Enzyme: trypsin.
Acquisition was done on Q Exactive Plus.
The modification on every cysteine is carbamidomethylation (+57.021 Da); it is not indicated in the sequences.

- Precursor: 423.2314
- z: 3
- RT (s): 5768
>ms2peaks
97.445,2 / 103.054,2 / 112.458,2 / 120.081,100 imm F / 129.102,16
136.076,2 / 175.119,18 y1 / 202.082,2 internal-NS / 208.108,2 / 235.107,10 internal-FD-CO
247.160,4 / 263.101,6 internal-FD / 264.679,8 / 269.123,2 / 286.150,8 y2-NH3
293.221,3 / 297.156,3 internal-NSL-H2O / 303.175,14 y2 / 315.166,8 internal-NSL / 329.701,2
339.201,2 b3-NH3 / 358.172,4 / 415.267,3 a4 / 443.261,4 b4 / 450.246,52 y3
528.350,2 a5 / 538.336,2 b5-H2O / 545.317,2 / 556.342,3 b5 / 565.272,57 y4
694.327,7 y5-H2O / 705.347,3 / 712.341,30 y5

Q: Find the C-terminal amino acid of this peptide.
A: It is arginine (R).

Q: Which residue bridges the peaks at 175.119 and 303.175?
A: That is a gap of 128.056, so it matches glutamine (Q) (residue mass 128.059).

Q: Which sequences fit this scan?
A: LKNSLFDFQR
Estimated confidence: confident

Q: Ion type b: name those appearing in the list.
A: b4 and b5.

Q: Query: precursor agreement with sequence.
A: The m/z calculates to 423.2313, so the error is +0.2 ppm.

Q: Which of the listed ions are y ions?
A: y1, y2, y3, y4 and y5.

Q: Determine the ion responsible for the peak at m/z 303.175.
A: The peak at m/z 303.175 is assigned to y2, which represents the last 2 residues (QR), charge 1+.